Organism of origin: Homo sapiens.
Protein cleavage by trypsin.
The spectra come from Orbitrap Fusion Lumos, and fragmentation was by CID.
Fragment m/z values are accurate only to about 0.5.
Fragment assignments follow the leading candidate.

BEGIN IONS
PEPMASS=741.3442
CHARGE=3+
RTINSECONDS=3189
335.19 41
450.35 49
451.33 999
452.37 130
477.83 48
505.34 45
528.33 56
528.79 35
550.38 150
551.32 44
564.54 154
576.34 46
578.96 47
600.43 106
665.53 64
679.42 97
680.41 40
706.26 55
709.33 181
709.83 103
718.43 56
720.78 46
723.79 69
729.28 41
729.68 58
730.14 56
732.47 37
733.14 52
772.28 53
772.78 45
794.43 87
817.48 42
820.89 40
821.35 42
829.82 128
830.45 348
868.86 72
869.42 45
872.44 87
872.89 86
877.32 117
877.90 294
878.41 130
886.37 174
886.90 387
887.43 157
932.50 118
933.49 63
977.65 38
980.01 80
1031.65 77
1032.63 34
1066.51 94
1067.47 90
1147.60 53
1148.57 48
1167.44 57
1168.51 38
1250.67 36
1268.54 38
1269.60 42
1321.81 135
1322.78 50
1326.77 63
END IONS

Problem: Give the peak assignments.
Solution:
* 451.33 = y1
* 564.54 = y2
* 679.42 = y3
* 794.43 = y4
* 477.83 = y5²⁺
* 528.33 = y6²⁺
* 578.96 = y7²⁺
* 1066.51 = b9
* 1167.44 = b10
* 1268.54 = b11
* 829.82 = b14²⁺
* 877.32 = b15-H2O²⁺ or y12-H2O²⁺
* 886.37 = b15²⁺ or y12²⁺
* 452.37 = y1 isotope
* 680.41 = y3 isotope
* 1168.51 = b10 isotope

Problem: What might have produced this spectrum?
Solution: TYDATTHFETTC[Carbamidomethyl]DDIK[TMTpro], near certain

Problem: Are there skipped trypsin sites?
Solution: There are none.